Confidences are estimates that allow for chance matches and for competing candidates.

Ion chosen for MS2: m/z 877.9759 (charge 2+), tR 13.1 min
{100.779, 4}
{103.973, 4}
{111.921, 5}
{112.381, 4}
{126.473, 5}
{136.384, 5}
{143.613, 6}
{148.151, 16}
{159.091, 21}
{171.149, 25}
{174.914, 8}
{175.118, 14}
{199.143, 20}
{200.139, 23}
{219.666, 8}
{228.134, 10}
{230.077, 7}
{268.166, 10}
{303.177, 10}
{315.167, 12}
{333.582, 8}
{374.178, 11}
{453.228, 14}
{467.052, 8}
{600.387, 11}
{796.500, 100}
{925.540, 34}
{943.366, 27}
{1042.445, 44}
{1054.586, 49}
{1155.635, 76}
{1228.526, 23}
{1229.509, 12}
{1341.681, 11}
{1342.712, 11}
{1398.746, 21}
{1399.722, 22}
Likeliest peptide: VVSAGWTEEPVALIQR [almost certain, 99%]
Modifications: none
Molecular formula: C79H127N21O24
Mass error: +0.5 ppm
Intensity explained: 58%
Bonds covered: 9 of 15
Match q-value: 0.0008
Order taken from the database: S3-A4, G5-W6, P10-V11, A12-I14
Identified fragments: 175.12: y1+, 303.18: y2+, 600.39: y5+, 796.50: y7+, 925.54: y8+, 1054.59: y9+, 1155.64: y10+, 1398.75: y12+, 199.14: b2+, 268.17: b3-H2O+, 171.15: a2+, 315.17: int(VSAG), 159.09: imm. W

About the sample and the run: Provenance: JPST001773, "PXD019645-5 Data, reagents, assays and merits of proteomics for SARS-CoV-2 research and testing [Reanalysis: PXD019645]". Protein digestion was performed with trypsin. Analysis was carried out on Orbitrap Fusion Lumos.